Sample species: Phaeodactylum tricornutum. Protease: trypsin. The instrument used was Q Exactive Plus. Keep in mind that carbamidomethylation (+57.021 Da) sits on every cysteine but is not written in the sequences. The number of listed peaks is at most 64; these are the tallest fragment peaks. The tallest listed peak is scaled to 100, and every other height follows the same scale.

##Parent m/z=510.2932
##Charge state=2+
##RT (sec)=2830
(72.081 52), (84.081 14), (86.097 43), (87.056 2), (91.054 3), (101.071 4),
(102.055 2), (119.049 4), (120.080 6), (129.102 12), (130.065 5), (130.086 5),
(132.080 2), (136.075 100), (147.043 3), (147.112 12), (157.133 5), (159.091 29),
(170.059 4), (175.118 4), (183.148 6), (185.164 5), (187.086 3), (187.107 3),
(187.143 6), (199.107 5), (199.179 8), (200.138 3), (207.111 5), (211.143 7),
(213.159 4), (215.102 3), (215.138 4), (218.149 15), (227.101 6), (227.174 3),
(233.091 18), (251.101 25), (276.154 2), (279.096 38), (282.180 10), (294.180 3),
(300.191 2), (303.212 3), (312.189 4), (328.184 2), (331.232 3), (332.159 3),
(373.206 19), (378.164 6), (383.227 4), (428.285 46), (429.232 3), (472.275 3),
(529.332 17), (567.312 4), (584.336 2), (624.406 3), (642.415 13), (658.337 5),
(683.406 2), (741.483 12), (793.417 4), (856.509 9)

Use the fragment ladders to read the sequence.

A neutral mass of 1018.572 Da follows from the precursor at m/z 510.2932 with charge 2+.

Series: y; read from: C-terminus; start: water plus a proton (19.018):
y1 147.112: +128.094 = K
y2 218.149: +71.037 = A
y3 331.232: +113.083 = L/I
y4 428.285: +97.053 = P
y5 529.332: +101.047 = T
y6 642.415: +113.083 = L/I
y7 741.483: +99.068 = V
y8 856.509: +115.026 = D
From the last y ion to the intact peptide (MH+): 163.07 = Y

The b-ion series, read from the N-terminus, with a start of 1.007 (one proton):
b2 279.096: +278.089 = a gap (could be D + Y, or M + M(+15.99), in either order)
b3 378.164: +99.068 = V

The matching sequence is YDVLTPLAK, which has a calculated mass of 1018.570 Da. The ladders do not distinguish L from I.

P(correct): 0.99
Fragment assignments: 136.075 (immonium Y) | 72.081 (immonium V) | 428.285 (y4) | 86.097 (immonium L/I) | 279.096 (b2) | 251.101 (a2) | 529.332 (y5) | 218.149 (y2) | 84.081 (immonium K-NH3) | 642.415 (y6) | 741.483 (y7) | 129.102 (y1-H2O) | 147.112 (y1) | 282.180 (internal PLA) | 856.509 (y8) | 211.143 (internal PL) | 187.143 (internal LT-CO) | 183.148 (internal PL-CO) | 378.164 (b3) | 185.164 (internal VL-CO) | 130.086 (y1-NH3) | 199.107 (internal TP) | 383.227 (internal TPLA) | 312.189 (internal LTP) | 215.138 (internal LT) | 213.159 (internal VL) | 200.138 (y2-H2O) | 624.406 (y6-H2O) | 331.232 (y3) | 294.180 (internal LTP-H2O) | 187.107 (internal DV-CO) | 215.102 (internal DV) | 429.232 (internal DVLT) | 328.184 (internal DVL)
Likely co-fragmented peptide: KLLDNVWGEVPEK, charge 3, m/z 509.61; its peaks: 276.154 (y2) | 373.206 (y3) | 472.275 (y4) | 584.336 (b5) | 658.337 (y6) | 683.406 (b6)